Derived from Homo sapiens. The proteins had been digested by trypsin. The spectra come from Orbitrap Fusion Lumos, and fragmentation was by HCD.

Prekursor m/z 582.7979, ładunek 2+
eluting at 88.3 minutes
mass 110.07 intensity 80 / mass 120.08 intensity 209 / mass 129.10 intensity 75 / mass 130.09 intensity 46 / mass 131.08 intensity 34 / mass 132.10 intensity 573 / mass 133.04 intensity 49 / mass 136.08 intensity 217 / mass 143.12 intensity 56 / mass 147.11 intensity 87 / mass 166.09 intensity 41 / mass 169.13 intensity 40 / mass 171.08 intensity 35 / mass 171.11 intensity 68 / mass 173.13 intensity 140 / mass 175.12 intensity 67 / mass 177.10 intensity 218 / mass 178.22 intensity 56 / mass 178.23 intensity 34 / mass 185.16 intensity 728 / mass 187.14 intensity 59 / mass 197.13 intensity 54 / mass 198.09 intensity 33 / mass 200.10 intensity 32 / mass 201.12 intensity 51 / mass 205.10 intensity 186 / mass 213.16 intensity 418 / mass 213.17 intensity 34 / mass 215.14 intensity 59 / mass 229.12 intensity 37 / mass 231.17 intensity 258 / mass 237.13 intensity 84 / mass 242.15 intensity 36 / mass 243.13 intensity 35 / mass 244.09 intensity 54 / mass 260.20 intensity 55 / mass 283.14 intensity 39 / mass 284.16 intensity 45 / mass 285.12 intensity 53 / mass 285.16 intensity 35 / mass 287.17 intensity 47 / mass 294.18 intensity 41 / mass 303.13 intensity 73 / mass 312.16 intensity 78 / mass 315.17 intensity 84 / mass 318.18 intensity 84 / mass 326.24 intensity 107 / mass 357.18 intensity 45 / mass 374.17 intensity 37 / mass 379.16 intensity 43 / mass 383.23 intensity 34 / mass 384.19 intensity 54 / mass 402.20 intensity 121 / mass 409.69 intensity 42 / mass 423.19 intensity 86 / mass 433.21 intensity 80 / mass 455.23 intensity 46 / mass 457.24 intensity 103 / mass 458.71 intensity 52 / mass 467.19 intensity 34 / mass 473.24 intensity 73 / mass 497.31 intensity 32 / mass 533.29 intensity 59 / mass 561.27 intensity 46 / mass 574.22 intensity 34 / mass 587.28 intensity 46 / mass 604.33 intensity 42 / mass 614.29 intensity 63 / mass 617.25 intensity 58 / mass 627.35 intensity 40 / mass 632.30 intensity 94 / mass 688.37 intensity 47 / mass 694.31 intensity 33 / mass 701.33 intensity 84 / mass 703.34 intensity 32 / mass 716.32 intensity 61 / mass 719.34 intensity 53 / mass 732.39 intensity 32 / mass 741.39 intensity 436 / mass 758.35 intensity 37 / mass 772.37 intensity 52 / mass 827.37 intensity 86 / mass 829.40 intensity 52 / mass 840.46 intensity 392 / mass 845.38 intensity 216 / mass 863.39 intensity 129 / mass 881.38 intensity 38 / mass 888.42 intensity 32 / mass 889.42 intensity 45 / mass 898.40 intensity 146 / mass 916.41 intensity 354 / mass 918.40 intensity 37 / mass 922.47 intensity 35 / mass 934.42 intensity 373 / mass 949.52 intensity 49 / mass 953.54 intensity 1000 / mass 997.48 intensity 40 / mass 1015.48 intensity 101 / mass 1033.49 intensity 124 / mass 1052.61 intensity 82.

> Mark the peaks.
132.10 is y1, 231.17 is y2, 533.29 is y6, 604.33 is y7, 732.39 is y8, 205.10 is b2, 318.18 is b3, 433.21 is b4, 561.27 is b5, 632.30 is b6, 719.34 is b7, 863.39 is b9, 934.42 is b10, 1033.49 is b11, 213.16 is y2-18, 829.40 is y9-18, 614.29 is b6-18, 701.33 is b7-18, 758.35 is b8-18, 845.38 is b9-18, 916.41 is b10-18, 1015.48 is b11-18, 177.10 is a2, 303.13 is int. ASGS, 315.17 is int. GSAV, 357.18 is int. LDQ, 120.08 is Imm-F

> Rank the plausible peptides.
GFLDQASGSAVL
P(correct): 99%

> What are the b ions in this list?
b2, b3, b4, b5, b6, b7, b9, b10 and b11.

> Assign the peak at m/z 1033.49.
Ion b11 is the peak at m/z 1033.49: the first 11 residues (GFLDQASGSAV), charge 1+.

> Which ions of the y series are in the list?
y1, y2, y6, y7 and y8.

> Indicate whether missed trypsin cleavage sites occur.
There are none.